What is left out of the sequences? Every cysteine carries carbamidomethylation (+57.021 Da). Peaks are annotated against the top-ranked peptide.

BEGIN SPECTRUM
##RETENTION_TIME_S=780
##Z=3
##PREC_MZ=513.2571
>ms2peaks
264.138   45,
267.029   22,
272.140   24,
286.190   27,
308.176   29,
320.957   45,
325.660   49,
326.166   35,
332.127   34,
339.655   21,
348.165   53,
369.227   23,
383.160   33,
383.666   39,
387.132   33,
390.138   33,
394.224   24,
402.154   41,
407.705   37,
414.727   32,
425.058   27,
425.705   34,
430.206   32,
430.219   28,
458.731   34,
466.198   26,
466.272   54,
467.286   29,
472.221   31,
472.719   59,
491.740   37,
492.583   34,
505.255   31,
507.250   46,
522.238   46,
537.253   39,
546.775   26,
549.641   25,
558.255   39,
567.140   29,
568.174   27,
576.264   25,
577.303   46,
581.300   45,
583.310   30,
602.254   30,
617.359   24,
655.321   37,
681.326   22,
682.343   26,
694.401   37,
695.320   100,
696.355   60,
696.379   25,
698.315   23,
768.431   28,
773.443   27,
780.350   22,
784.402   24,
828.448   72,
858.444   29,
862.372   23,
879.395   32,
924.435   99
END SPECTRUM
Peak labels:
ion	m/z
y3	369.227
y4	466.272
y6	696.379
b4	430.206
b5	558.255
b6	695.320
b6²⁺	348.165
b8²⁺	472.221
y5-H2O	577.303
b6-NH3²⁺	339.655
b10-H2O²⁺	576.264
precursor-H2O³⁺	507.250
Possible identities:
  SRADQHFTEPPPR	0.99
PTMs: none; Elemental formula: C66H100N22O21; Calculated mass: 1536.7433 Da; Mass error: +4.0 ppm; Cleavages seen: 7 of 12; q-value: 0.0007; Protein match: DNA topoisomerase 1 (topA, A0A0H3CA12); Position in protein: 452-464; Taxon: Caulobacter vibrioides; Precursor neutral mass: 1536.749 Da

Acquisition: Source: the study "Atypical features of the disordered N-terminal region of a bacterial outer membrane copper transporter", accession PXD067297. Biological source: Caulobacter vibrioides NA1000. Digestion of the proteins employed trypsin. The experiment used timsTOF Pro as its mass spectrometer.